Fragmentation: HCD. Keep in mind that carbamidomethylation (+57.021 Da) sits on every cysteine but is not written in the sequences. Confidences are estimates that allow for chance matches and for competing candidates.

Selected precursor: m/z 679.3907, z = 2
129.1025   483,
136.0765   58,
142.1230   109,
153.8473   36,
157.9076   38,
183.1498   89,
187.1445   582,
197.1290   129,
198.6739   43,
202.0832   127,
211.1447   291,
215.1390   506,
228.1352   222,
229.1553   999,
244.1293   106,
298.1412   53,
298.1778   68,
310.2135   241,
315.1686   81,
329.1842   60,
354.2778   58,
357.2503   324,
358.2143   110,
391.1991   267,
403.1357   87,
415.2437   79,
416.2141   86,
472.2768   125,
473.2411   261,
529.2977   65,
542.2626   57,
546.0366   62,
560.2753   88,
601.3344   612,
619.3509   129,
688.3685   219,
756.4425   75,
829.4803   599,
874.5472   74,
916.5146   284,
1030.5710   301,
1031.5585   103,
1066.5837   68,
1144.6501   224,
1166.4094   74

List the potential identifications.
LTLNSPIFDKPL
Posterior probability: 99%

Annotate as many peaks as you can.
a2: 187.1445
b2-H2O: 197.1290
internal NS: 202.0832
y2-H2O: 211.1447
b2: 215.1390
internal LN: 228.1352
y2: 229.1553
internal DK: 244.1293
internal SPI: 298.1778
b3-H2O: 310.2135
internal LNS: 315.1686
internal TLN: 329.1842
y3: 357.2503
internal PIF: 358.2143
internal FDK: 391.1991
y7(2+): 415.2437
internal TLNS: 416.2141
y4: 472.2768
internal PIFD: 473.2411
b5: 529.2977
y5-H2O: 601.3344
y5: 619.3509
y7: 829.4803
y8: 916.5146

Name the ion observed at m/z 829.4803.
Assignment for m/z 829.4803: y7, i.e. the last 7 residues (PIFDKPL), charge 1+.